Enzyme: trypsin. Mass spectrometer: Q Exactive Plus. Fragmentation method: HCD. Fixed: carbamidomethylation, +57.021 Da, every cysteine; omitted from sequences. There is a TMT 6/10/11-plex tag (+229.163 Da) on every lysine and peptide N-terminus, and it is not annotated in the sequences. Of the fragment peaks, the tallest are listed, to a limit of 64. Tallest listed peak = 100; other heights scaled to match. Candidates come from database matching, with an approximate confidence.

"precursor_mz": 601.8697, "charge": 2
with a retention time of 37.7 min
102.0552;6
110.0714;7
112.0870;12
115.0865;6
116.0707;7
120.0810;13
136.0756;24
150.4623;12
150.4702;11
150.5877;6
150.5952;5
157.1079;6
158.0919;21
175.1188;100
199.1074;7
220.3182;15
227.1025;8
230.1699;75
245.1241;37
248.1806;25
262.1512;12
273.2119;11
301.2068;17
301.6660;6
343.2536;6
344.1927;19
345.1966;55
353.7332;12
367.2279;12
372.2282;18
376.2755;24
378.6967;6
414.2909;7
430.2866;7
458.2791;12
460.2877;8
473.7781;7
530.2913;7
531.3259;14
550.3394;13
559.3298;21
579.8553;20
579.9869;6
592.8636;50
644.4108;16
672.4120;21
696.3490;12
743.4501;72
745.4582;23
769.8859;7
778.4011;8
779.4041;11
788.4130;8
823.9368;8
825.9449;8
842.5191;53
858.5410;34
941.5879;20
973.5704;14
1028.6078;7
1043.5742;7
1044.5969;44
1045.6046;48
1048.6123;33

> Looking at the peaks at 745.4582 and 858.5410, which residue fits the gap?
The spacing comes out at 113.0828. That corresponds to leucine or isoleucine (L/I), residue mass 113.0841.

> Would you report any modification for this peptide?
No, nothing to report.

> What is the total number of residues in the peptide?
The peptide has 9 residues.

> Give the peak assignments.
112.0870 is imm. R-NH3 | 157.1079 is y1-H2O | 158.0919 is y1-NH3 | 175.1188 is y1 | 230.1699 is intact tag | 245.1241 is y2-NH3 | 262.1512 is y2 | 344.1927 is y3-NH3 | 345.1966 is b1 | 430.2866 is a2 | 458.2791 is b2 | 460.2877 is y4 | 531.3259 is y5 | 559.3298 is b3 | 592.8636 is precursor-H2O(2+) | 644.4108 is y6 | 672.4120 is b4 | 743.4501 is b5 | 745.4582 is y7 | 842.5191 is b6 | 858.5410 is y8 | 941.5879 is b7

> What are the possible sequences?
DLTLAVVSR
Conf.: 0.99
Lower-ranked matches: none close

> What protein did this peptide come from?
Molybdopterin molybdenumtransferase (E8L03_06910, A0ABX6NDJ7), residues 271 to 279 (shared; other genes: 1).

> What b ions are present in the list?
b1, b2, b3, b4, b5, b6 and b7.

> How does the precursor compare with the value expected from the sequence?
m/z calculated: 601.8689. Resulting error: +1.3 ppm.